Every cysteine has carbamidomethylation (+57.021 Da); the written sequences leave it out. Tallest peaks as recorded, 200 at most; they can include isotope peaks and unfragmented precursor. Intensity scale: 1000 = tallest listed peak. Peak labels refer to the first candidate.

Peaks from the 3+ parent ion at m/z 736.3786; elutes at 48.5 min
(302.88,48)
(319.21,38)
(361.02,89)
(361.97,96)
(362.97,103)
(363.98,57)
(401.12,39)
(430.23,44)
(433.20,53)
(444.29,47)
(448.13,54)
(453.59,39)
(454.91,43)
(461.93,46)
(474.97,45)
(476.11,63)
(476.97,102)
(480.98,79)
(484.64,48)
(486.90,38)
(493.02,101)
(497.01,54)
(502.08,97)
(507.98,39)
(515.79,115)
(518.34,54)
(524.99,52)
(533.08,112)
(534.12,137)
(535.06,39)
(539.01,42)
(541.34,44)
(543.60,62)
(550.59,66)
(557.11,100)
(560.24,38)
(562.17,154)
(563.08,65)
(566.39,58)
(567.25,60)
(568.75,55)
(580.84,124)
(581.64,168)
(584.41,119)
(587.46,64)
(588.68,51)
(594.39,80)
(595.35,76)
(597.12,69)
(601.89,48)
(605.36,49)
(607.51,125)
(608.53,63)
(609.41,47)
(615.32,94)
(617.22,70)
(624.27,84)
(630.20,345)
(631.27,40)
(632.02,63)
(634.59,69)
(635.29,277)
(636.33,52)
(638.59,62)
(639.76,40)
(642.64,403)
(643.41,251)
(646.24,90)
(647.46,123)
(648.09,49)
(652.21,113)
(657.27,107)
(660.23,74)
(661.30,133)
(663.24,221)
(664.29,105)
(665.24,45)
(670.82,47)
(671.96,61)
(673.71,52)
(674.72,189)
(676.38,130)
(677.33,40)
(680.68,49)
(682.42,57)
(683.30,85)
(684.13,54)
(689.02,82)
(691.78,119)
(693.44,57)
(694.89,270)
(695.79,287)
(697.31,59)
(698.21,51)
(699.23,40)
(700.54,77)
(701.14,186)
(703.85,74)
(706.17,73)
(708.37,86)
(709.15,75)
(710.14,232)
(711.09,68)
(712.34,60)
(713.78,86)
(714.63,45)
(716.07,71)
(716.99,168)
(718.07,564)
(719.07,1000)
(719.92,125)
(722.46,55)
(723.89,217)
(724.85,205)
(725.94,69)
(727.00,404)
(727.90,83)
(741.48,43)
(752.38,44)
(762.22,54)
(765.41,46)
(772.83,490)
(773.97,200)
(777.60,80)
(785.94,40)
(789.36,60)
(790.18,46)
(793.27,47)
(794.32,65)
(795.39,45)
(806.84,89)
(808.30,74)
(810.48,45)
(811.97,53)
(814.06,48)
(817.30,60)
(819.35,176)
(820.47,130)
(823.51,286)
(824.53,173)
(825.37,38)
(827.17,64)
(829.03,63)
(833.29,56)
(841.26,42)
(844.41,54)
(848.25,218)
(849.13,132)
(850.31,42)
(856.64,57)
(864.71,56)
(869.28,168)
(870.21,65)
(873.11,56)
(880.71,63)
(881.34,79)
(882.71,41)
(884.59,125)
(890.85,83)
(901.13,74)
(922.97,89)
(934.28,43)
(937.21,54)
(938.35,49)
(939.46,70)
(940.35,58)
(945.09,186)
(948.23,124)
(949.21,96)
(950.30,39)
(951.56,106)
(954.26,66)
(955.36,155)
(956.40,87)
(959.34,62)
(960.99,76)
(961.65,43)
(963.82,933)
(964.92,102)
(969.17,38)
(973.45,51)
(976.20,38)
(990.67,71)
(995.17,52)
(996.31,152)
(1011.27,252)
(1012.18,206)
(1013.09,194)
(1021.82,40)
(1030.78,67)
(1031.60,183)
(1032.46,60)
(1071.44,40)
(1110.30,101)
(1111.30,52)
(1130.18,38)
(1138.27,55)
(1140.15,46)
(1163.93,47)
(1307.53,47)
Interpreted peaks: 319.21 y3 +TAK, 663.24 y6 +TNE, 819.35 y8 +GV, 661.30 b5, 1031.60 b9, 580.84 b10++ +E, 630.20 b11++ +V, 694.89 b12++ +E, 772.83 b14++ +GV, 562.17 y5 or b4, 823.51 y16++ or b15++, 664.29 y6 iso1, 1032.46 b9 iso1
Best candidate: RYEIVN[Deamidated]GVVEVEGVTNETAK (0.85)
Modifications: deamidation on N6
Chemical formula: C95H155N25O35
Error: +1.0 ppm
Bond coverage: 7 of 19

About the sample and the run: The sample was digested using trypsin. Peptide fragmentation: CID. MS2 resolution: low (0.5 m/z tolerance).